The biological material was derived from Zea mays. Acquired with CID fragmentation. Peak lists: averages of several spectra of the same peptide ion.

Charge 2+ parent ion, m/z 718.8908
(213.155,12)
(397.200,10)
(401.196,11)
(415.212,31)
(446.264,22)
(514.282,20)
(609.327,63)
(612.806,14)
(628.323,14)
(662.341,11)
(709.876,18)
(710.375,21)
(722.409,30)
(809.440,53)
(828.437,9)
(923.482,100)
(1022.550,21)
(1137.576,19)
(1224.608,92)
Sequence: IVSDVNSIYSALR (99%)
Monoisotopic mass: 1435.7671 Da | Share of listed intensity explained: 100% | Bond coverage: 9 of 12 | Order taken from the database: S10-R13
Ions assigned:
(213.155,12) "b2"
(397.200,10) "b4-18"
(401.196,11) "internal VSDV"
(415.212,31) "b4"
(446.264,22) "y4"
(514.282,20) "b5"
(609.327,63) "y5"
(612.806,14) "y11^2"
(628.323,14) "b6"
(662.341,11) "y12^2"
(709.876,18) "prec-18^2"
(710.375,21) "prec-17^2"
(722.409,30) "y6"
(809.440,53) "y7"
(828.437,9) "b8"
(923.482,100) "y8"
(1022.550,21) "y9"
(1137.576,19) "y10"
(1224.608,92) "y11"